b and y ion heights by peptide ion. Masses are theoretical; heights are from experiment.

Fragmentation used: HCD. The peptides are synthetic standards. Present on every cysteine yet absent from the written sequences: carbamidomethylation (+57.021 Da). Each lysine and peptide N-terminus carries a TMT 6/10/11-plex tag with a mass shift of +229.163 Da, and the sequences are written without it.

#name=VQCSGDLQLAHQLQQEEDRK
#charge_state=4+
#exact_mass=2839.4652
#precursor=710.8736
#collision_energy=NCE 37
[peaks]
peak 266.692 I=3200 y2²⁺
peak 324.206 I=2400 y3²⁺
peak 329.239 I=1999 b1
peak 376.276 I=1600 y1
peak 388.727 I=1400 y4²⁺
peak 453.248 I=200 y5²⁺
peak 457.297 I=3000 b2
peak 513.941 I=5200 y10³⁺
peak 517.277 I=700 y6²⁺
peak 532.377 I=2099 y2
peak 537.620 I=1300 y11³⁺
peak 575.314 I=700 y12³⁺
peak 581.307 I=1899 y7²⁺
peak 617.328 I=1800 b3
peak 618.001 I=200 y13³⁺
peak 637.849 I=5698 y8²⁺
peak 647.404 I=300 y3
peak 655.695 I=1300 y14³⁺
peak 701.878 I=7997 y9²⁺
peak 704.360 I=900 b4
peak 719.869 I=500 b11²⁺
peak 761.381 I=1000 b5
peak 770.407 I=8700 y10²⁺
peak 776.446 I=300 y4
peak 783.898 I=900 b12²⁺
peak 805.926 I=6498 y11²⁺
peak 838.085 I=100 y19³⁺
peak 840.440 I=300 b13²⁺
peak 862.468 I=3501 y12²⁺
peak 876.408 I=9999 b6
peak 904.470 I=200 b14²⁺
peak 905.489 I=300 y5
peak 926.497 I=700 y13²⁺
peak 983.039 I=200 y14²⁺
peak 989.492 I=2500 b7
peak 1033.020 I=100 b16²⁺
peak 1033.548 I=400 y6
peak 1040.553 I=100 y15²⁺
peak 1069.064 I=200 y16²⁺
peak 1112.580 I=200 y17²⁺
peak 1117.551 I=2500 b8
peak 1155.055 I=100 b18²⁺
peak 1161.606 I=200 y7
peak 1192.595 I=200 y18²⁺
peak 1230.635 I=700 b9
peak 1274.690 I=400 y8
peak 1301.672 I=800 b10
peak 1402.749 I=100 y9

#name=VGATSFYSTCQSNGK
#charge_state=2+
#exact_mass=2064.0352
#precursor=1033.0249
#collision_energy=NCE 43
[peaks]
peak 329.239 I=9198 b1
peak 376.276 I=6098 y1
peak 386.260 I=9999 b2
peak 433.297 I=7597 y2
peak 457.297 I=9301 b3
peak 547.340 I=3401 y3
peak 558.345 I=6298 b4
peak 634.372 I=4599 y4
peak 645.377 I=8100 b5
peak 762.431 I=1800 y5
peak 792.445 I=5200 b6
peak 922.461 I=1999 y6
peak 955.509 I=2500 b7
peak 1042.541 I=1300 b8
peak 1110.541 I=1800 y8

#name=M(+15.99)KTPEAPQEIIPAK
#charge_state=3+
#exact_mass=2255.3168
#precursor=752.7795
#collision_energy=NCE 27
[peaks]
peak 272.686 I=900 y3²⁺
peak 329.228 I=200 y4²⁺
peak 376.276 I=800 y1
peak 418.259 I=300 b3²⁺
peak 447.313 I=400 y2
peak 531.307 I=1100 b5²⁺
peak 544.366 I=9999 y3
peak 562.847 I=800 y8²⁺
peak 566.825 I=1899 b6²⁺
peak 598.366 I=100 y9²⁺
peak 615.352 I=300 b7²⁺
peak 657.450 I=2099 y4
peak 679.381 I=1000 b8²⁺
peak 711.414 I=200 y11²⁺
peak 743.902 I=4699 b9²⁺
peak 770.534 I=800 y5
peak 800.444 I=5097 b10²⁺
peak 835.511 I=200 b3
peak 856.987 I=4099 b11²⁺
peak 899.576 I=400 y6
peak 940.567 I=100 y13²⁺
peak 1027.635 I=100 y7
peak 1061.607 I=200 b5
peak 1124.688 I=500 y8
peak 1132.644 I=600 b6
peak 1195.725 I=200 y9

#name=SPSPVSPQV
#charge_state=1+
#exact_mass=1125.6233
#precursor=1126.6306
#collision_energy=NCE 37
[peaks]
peak 246.145 I=1000 y2
peak 317.202 I=9999 b1
peak 343.198 I=7099 y3
peak 414.255 I=600 b2
peak 430.230 I=2300 y4
peak 501.287 I=9198 b3
peak 598.340 I=600 b4
peak 626.351 I=1500 y6
peak 697.408 I=6000 b5
peak 784.440 I=5000 b6
peak 810.436 I=600 y8
peak 881.493 I=100 b7
peak 1009.552 I=500 b8